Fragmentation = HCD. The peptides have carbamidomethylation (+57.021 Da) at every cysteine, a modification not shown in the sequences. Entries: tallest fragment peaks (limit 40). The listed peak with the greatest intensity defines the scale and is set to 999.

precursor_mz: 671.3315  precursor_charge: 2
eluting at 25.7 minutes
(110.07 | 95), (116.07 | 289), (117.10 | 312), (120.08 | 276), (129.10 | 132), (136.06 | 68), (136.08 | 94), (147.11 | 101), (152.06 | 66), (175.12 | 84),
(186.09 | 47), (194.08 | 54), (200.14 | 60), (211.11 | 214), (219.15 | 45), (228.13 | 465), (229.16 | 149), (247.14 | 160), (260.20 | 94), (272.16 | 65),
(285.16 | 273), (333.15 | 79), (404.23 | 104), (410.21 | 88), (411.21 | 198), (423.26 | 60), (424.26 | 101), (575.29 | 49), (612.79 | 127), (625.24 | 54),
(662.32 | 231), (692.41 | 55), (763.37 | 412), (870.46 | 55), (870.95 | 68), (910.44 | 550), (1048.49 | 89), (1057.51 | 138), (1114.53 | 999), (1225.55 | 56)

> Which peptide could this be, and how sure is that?
VQGFFTSNNATR (confidence 0.99)

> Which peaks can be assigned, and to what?
Imm-F (120.08); y1+ (175.12); int(QG) (186.09); a2+ (200.14); b2-NH3+ (211.11); b2+ (228.13); b3+ (285.16); int(QGF) (333.15); y5+ (575.29); y11-H2O++ (612.79); y6+ (662.32); y7+ (763.37); y8+ (910.44); b10-H2O+ (1048.49); y9+ (1057.51); y10+ (1114.53); y11-NH3+ (1225.55)

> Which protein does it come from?
26S proteasome non-ATPase regulatory subunit 3 (PSMD3, O43242), residues 117 to 128.

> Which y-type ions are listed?
y1, y5, y6, y7, y8, y9 and y10.

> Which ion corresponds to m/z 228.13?
The ion observed at m/z 228.13 is b2+. It represents the first 2 residues (VQ), charge 1+.

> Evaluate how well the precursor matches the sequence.
Calculated m/z 671.3309 implies an error of +0.8 ppm.